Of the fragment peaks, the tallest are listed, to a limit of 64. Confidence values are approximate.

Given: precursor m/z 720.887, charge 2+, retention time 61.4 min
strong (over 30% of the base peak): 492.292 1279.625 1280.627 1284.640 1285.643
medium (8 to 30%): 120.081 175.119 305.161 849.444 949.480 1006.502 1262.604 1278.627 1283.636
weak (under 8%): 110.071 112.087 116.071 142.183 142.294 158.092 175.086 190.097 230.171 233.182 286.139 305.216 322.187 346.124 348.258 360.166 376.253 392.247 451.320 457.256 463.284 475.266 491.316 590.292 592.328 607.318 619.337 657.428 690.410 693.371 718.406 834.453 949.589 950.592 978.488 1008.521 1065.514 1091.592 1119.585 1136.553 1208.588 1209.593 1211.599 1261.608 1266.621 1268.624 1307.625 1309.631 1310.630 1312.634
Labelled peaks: 175.12 is y1 +R; 322.19 is y2 +F; 492.29 is y4 +GL; 607.32 is y5 +D; 849.44 is y7 +EL; 978.49 is y8 +E; 1065.51 is y9 +S; 376.25 is b1 +[TMTpro]-A; 463.28 is b2 +S; 592.33 is b3 +E; 834.45 is b5 +EL; 949.48 is b6 +D; 1006.50 is b7 +G; 1119.59 is b8 +L; 158.09 is y1-NH3; 305.16 is y2-NH3; 475.27 is y4-NH3; 590.29 is y5-NH3; 348.26 is a1; 1091.59 is a8; 286.14 is LDG internal; 346.12 is SEE internal; 112.09 is immonium R-NH3; 120.08 is immonium F; 305.22 is whole tag
First choice: [TMTpro]-ASEELDGLFR (prob. 0.99)
Modifications: a TMTpro tag on the N-terminus
Chemical formula: C57[13C]7H102N14[15N]2O21
Calculated monoisotopic mass: 1439.7581 Da
Explained intensity: 46%
Cleavages seen: 8 of 9
Source protein: Myocyte-specific enhancer factor 2D (MEF2D, Q14814)
Taxon: Homo sapiens
Neutral mass: 1439.759 Da

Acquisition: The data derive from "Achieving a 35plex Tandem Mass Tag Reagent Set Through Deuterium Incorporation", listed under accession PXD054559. The sample comes from Homo sapiens. Sample conditions: material: cells. Proteins were digested with trypsin. The fragmentation method was HCD.